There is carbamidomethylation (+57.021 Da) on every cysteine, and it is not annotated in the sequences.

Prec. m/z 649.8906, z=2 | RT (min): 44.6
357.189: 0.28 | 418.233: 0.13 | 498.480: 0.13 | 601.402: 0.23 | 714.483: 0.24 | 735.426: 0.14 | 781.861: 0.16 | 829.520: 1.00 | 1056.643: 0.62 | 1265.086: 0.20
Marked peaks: 829.520 = y7, 1056.643 = y9, 714.483 = y6, 601.402 = y5
Call: LENIDLSLLLR
Est. probability: 90%
PTMs: none; Elemental formula: C58H103N15O18; Calculated mass: 1297.7606 Da; Precursor error: +4.7 ppm; Bonds covered: 4 of 10; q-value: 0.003; Observed mass: 1297.767 Da

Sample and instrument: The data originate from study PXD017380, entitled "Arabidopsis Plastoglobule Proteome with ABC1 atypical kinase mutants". Species sampled: Arabidopsis thaliana. Experimental condition: strain: Col-0; time: 2.5 weeks growth; medium: soil, 16 hour photoperiod. Enzyme used for proteolysis: trypsin. The instrument used was Q Exactive.